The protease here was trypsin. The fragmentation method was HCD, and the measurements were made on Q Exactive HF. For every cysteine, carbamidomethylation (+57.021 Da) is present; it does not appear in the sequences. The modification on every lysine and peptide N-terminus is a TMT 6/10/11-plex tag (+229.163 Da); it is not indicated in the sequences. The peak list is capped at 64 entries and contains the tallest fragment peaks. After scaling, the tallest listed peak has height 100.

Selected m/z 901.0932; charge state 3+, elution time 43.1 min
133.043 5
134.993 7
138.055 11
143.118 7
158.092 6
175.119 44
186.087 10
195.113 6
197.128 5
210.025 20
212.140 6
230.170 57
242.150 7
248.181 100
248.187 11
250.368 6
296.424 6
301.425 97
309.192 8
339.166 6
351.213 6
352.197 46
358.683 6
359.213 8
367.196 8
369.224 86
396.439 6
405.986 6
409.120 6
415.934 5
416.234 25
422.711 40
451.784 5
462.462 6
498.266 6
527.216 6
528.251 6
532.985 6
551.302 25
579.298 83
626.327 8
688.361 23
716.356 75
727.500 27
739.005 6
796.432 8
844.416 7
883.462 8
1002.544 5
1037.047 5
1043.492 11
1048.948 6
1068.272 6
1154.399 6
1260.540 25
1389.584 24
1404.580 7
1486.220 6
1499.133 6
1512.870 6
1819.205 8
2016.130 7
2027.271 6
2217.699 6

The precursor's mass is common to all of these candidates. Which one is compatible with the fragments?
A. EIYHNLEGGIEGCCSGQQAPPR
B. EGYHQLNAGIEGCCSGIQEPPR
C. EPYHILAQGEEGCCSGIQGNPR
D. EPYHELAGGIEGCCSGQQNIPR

Answer: B
b and y ion matches: 3 for A, 16 for B, 2 for C and 2 for D.

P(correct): 0.99
Annotation:
| m/z | ion |
|---|---|
| 133.04 | immonium C(cam) |
| 158.09 | y1-NH3 |
| 175.12 | y1 |
| 186.09 | int. NA |
| 195.11 | int. PP |
| 230.17 | tag ion |
| 242.15 | int. QL |
| 351.21 | y3-H2O |
| 352.20 | y3-NH3 |
| 358.68 | b4++ |
| 359.21 | b1 |
| 369.22 | y3 |
| 416.23 | b2 |
| 422.71 | b5++ |
| 498.27 | y4 |
| 551.30 | a3 |
| 579.30 | b3 |
| 626.33 | y5 |
| 688.36 | a4 |
| 716.36 | b4 |
| 796.43 | y7 |
| 844.42 | b5 |
| 883.46 | y8 |
| 1043.49 | y9 |
| 1260.54 | y11 |
| 1389.58 | y12 |